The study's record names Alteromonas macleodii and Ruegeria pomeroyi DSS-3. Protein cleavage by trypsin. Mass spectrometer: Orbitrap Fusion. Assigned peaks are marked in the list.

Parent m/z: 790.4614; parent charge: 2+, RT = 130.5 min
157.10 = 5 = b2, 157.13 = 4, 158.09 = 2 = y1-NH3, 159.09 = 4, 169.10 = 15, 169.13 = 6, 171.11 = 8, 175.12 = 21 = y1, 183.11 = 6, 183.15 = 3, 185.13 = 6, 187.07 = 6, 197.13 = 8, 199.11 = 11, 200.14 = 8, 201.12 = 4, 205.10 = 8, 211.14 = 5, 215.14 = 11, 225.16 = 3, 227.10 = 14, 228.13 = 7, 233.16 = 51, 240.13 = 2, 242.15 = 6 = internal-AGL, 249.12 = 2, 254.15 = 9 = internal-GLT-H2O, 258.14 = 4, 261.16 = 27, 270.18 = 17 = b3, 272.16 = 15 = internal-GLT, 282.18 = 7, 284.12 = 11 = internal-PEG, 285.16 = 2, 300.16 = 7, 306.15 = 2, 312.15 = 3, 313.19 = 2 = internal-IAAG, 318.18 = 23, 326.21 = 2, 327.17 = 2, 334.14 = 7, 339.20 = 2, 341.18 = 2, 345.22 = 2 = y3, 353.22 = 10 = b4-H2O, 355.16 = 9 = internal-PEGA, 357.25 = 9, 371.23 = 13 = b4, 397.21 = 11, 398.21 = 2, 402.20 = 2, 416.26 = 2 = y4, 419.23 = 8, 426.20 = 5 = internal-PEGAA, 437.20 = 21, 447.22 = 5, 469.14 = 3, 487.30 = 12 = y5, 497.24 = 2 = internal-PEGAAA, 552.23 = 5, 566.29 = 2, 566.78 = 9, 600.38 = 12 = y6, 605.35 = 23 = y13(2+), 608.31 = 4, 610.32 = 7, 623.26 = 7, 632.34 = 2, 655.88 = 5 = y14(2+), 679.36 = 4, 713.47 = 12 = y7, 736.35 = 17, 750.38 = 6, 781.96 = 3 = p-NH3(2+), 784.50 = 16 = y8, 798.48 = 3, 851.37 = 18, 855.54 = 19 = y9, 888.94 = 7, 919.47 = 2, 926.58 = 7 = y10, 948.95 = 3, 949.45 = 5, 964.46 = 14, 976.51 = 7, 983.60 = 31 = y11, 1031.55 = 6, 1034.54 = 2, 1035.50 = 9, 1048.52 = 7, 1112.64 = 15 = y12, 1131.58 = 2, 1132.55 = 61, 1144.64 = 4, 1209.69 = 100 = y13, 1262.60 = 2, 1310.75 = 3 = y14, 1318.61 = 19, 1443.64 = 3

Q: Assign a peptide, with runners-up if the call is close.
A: VGLTPEGAAALIAAGLR
How sure: secure, 99%
Other possibilities: none in contention
Likely co-fragmented peptide: LFGEPALDLADMMR/2 at m/z 789.89, with 261.16 = b2 | 318.18 = b3 | 437.20 = y3 | 447.22 = b4 | 552.23 = y4 | 736.35 = y6 | 851.37 = y7 | 964.46 = y8 | 1035.50 = y9 | 1132.55 = y10 | 1318.61 = y12